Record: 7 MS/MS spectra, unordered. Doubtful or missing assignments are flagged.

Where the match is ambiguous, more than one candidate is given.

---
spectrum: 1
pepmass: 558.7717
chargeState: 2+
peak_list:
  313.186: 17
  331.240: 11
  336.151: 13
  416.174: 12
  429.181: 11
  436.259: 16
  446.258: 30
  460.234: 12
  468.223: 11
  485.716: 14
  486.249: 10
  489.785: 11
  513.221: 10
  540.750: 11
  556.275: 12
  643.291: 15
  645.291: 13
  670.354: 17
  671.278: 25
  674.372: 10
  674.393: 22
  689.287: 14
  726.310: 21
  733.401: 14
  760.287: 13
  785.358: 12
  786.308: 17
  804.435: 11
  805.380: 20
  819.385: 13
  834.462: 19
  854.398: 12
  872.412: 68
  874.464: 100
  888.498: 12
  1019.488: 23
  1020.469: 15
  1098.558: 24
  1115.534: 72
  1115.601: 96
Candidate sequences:
- PFSN[Deamidated]SHN[Deamidated]ALK | 98%
Theoretical neutral mass: 1115.5247 Da
Error: +3.7 ppm
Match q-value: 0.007
Protein: Creatine kinase B-type (CKB, P12277)
Location: 2-11
Taxon: Homo sapiens
Fragment assignments: y8 = 872.412, y4 = 446.258, b6 = 671.278, y9 = 1019.488, y6 = 670.354, b7 = 786.308, b9 2+ = 485.716, y8-H2O = 854.398, y3 = 331.240, b8 2+ = 429.181

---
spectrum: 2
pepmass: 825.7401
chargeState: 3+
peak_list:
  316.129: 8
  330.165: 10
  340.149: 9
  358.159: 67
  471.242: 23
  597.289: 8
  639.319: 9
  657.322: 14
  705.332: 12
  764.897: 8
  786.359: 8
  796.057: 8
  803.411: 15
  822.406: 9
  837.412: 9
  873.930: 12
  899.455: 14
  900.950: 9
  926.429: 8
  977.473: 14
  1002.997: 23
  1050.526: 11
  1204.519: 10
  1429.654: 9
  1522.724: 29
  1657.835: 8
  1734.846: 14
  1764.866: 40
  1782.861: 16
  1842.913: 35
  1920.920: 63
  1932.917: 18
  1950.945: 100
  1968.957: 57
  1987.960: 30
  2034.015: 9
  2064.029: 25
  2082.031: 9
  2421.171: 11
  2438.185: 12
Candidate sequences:
- EDLIWELLNQAQEHFGK[Hex]DK | 30%
Fragment assignments: b3 = 358.159, y15-NH3 = 1987.960, y15 2+ = 1002.997, b4 = 471.242, b5 = 657.322, b7 = 899.455, y16-H2O 2+ = 1050.526, a3 = 330.165, b3-H2O = 340.149, y14-H2O 2+ = 900.950, b5-H2O = 639.319, b6 = 786.359

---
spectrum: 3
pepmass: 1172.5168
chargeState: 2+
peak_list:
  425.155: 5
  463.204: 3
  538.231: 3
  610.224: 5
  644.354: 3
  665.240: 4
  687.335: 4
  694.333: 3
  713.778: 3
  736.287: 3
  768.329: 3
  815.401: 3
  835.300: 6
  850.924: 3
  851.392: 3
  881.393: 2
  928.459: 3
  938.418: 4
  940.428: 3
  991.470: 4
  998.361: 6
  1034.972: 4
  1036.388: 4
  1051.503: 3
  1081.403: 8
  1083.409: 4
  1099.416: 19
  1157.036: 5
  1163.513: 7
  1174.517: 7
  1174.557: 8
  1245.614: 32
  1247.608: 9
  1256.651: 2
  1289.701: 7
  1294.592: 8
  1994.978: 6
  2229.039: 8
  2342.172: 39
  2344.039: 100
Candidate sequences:
- YTC[Carbamidomethyl]QGN[Deamidated]SWTPPISNSLTC[Carbamidomethyl]EK | 85%
Theoretical neutral mass: 2343.0147 Da
Error: +1.8 ppm
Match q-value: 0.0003
Protein: Complement component C6 (C6, P13671)
Location: 744-763
Taxon: Homo sapiens
Fragment assignments: y11 = 1245.614, b9 = 1099.416, b9-H2O = 1081.403, p-H2O 2+ = 1163.513, b8 = 998.361, b5 = 610.224, b3 = 425.155, y8 = 938.418, y9 = 1051.503, y7 = 851.392

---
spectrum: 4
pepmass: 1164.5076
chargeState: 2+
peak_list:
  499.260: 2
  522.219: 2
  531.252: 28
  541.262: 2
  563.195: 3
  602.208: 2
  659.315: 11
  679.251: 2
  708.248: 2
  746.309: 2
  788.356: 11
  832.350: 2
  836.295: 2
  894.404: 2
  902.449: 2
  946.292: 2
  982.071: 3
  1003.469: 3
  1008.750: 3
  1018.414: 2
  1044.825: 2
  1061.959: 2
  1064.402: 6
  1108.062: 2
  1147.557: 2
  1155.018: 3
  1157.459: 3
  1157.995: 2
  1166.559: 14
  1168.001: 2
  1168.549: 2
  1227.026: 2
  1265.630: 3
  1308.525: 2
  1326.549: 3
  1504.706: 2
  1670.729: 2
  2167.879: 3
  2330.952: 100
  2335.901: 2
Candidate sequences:
- STDGDSGSEDLVYTIEQPSN[Deamidated]GR | 40%
Fragment assignments: y5 = 531.252, y7 = 788.356, y6 = 659.315, b11 = 1064.402, b13 = 1326.549, b6 = 563.195, y20-NH3 2+ = 1061.959, b13-H2O = 1308.525, y10-H2O = 1147.557, b7-H2O = 602.208, b9 = 836.295

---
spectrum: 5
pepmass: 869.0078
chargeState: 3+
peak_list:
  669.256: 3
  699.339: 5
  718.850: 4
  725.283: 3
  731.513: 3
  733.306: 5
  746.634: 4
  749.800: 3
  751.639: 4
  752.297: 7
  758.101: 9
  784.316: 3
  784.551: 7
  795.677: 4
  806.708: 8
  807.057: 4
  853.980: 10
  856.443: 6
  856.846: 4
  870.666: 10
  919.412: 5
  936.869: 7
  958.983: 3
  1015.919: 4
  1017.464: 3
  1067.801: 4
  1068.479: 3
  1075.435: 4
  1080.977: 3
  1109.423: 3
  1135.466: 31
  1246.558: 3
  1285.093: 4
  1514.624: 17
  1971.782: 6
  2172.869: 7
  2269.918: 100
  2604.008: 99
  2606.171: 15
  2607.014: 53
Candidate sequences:
- C[Cysteinyl]LPGSGVC[Carbamidomethyl]VDC[Carbamidomethyl]QHNTEGAHC[Carbamidomethyl]ER | 40%
Fragment assignments: y20 = 2269.918, y20 2+ = 1135.466, y15 2+ = 936.869, y19 = 2172.869, y16 = 1971.782, b7 = 733.306, y14 2+ = 856.846, y12 2+ = 749.800

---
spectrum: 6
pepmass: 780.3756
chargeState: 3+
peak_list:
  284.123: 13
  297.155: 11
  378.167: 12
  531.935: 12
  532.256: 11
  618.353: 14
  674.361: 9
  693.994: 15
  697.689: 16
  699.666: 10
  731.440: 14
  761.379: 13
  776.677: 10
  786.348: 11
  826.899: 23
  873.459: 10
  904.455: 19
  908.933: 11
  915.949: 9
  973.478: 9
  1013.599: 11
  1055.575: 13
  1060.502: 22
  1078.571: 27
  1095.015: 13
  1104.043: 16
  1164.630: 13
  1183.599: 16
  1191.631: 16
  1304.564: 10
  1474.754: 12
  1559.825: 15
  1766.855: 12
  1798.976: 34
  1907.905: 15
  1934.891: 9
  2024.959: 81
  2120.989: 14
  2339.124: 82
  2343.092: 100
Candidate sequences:
- DKAPGQLEC[Carbamidomethyl]ETAIAALNSC[Carbamidomethyl]LR with a sodium ion in place of a proton (+21.982 Da) (unlocalised) | 35%
Fragment assignments: p = 2339.124, y18 = 2024.959, y8 = 904.455, y20-NH3 2+ = 1104.043, b3-H2O = 297.155, b12-H2O = 1304.564

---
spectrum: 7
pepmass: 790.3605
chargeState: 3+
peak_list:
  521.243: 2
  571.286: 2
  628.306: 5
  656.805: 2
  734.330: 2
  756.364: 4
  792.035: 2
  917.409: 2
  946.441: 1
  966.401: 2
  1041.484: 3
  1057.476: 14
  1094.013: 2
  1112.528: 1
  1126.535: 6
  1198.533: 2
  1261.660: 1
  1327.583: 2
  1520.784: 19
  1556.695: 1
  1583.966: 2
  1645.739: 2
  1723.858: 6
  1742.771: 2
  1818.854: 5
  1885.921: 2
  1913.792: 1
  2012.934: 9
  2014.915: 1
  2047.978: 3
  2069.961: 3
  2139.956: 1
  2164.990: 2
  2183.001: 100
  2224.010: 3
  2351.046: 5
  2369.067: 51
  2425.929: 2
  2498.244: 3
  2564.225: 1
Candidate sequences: none found

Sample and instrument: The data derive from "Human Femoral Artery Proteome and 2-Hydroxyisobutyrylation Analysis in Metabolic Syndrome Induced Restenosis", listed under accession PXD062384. The sample is from Homo sapiens. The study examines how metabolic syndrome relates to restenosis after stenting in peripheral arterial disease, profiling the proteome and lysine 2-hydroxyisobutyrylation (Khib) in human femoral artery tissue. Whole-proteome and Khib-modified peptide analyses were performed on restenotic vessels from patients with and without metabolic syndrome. Digestion of the proteins employed trypsin. Instrument | timsTOF Pro. These are deconvoluted peaks, so an ion of higher charge, the precursor included, can appear at its 1+ m/z.